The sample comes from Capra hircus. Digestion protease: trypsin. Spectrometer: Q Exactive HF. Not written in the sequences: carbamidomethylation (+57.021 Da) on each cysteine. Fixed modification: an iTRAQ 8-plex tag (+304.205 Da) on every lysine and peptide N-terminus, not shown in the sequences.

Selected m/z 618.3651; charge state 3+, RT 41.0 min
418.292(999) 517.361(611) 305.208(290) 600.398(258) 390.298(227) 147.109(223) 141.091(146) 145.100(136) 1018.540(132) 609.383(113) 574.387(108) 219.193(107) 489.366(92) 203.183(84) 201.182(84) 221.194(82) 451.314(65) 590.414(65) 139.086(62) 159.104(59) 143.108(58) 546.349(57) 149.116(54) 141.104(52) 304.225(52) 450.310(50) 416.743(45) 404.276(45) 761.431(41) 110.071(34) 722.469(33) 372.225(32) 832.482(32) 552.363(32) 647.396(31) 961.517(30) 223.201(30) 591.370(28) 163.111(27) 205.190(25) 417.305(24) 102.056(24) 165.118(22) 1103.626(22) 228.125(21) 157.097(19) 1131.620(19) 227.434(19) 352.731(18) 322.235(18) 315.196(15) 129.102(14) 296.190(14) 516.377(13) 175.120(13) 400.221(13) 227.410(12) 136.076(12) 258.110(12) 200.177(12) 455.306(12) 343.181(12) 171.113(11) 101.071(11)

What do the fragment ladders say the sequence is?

Precursor (3+) at m/z 618.3651: neutral mass 1852.073 Da.

The y series goes from the C-terminus, and its starting value is water plus a proton (19.018):
y1 451.314: +432.296 = K(+304.21)
y2 552.363: +101.049 = T
y3 609.383: +57.020 = G
y4 722.469: +113.086 = L/I
MH+ minus the last y ion: 1130.61 = a stretch of undetermined residues

b ions read from the N-terminal end; the starting point is a proton (1.007):
b1 418.292: +417.285 = L/I with the terminal +304.21
b2 546.349: +128.057 = Q
b3 647.396: +101.047 = T
b4 761.431: +114.035 = N
b5 832.482: +71.051 = A
b6 961.517: +129.035 = E
b7 1018.540: +57.023 = G
b8 1131.620: +113.080 = L/I

The assignment is LQTNAEGLIGTK, and calculation gives its mass as 1852.088 Da. The masses do not tell L from I, so that choice is not read from the ladders.

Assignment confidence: 99%
Labelled peaks:
y1: 451.314
y2: 552.363
y3: 609.383
y4: 722.469
b1: 418.292
b2: 546.349
b3: 647.396
b4: 761.431
b5: 832.482
b6: 961.517
b7: 1018.540
b8: 1131.620
y3-H2O: 591.370
y3-H2O^2+: 296.190
y4-H2O^2+: 352.731
a1: 390.298
a8: 1103.626
immonium Q: 101.071
immonium E: 102.056
tag ion: 305.208